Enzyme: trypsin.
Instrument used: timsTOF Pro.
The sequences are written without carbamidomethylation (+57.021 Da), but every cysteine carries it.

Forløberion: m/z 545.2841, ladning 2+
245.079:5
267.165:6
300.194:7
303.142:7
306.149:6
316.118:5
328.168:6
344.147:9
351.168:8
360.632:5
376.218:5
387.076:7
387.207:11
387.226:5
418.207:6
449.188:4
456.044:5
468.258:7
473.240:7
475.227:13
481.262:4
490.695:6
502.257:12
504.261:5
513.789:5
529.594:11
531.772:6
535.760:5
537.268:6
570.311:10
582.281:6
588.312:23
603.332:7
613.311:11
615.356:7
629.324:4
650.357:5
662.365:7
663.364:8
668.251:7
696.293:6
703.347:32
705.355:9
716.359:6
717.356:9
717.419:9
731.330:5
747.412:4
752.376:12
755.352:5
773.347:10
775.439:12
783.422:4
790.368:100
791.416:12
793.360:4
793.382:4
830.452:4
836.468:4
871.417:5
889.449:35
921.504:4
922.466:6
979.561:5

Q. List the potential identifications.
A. SLVSDLGNER - 0.99

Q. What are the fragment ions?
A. {"b3+": 300.19, "b4+": 387.23, "y3+": 418.21, "y4+": 475.23, "b5+": 502.26, "y5-H2O+": 570.31, "y5+": 588.31, "y6+": 703.35, "y7-NH3+": 773.35, "y7+": 790.37, "y8-H2O+": 871.42, "y8+": 889.45}

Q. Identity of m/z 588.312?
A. m/z 588.312 corresponds to y5+, i.e. the last 5 residues (LGNER), charge 1+.

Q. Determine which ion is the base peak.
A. Ion y7+ is the peak at m/z 790.368: the last 7 residues (SDLGNER), charge 1+.